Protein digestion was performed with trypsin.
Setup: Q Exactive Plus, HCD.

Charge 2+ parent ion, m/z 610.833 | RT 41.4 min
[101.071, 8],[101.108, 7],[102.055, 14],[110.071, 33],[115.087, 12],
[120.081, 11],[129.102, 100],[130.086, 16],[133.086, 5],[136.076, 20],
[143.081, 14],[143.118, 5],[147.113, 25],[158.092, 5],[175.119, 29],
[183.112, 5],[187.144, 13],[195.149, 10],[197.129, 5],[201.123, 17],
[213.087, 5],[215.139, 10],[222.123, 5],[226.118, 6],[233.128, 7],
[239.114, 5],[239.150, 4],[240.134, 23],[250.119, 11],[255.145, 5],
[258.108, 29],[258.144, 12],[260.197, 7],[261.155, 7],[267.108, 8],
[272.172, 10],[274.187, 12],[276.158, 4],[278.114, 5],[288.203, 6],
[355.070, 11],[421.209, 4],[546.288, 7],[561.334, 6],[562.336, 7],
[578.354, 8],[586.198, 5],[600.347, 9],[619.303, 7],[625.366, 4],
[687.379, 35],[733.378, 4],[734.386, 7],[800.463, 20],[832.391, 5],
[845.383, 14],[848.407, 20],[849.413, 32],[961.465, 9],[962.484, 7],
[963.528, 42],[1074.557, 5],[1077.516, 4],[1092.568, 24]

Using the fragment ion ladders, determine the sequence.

With m/z 610.833 and charge 2+, the precursor has a neutral mass of 1219.651 Da.

y series from the C-terminal end, starting value H2O + H+ (19.018):
y1 175.119: +156.101 = R
y2 272.172: +97.053 = P
y(n) 600.347: +328.175 = an unread stretch
y(n) 687.379: +87.032 = S
y(n) 800.463: +113.084 = L/I
y(n) 963.528: +163.065 = Y
y(n) 1092.568: +129.040 = E
From the last y ion to the whole peptide (MH+): 128.09 = K

b series read N-terminus first; origin at a proton (1.007):
b2 258.144: +257.137 = a gap consistent with E + K, or R + T
b3 421.209: +163.065 = Y

What the steps support is KEYLS<gap 328.175>PR; they leave the rest open. Any L could be I.

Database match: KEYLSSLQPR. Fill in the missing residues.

328.175 = SLQ (calculated 328.175)
Peptide mass: 1219.656 Da (calculated).

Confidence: 0.99
Ion assignments:
immonium Q	101.071
a1	101.108
immonium E	102.055
immonium Y	136.076
y1-17	158.092
y1	175.119
b2-18	240.134
y2-17	255.145
b2	258.144
y2	272.172
b3	421.209
y5	600.347
y6	687.379
y7	800.463
y8	963.528
y9-18	1074.557
y9	1092.568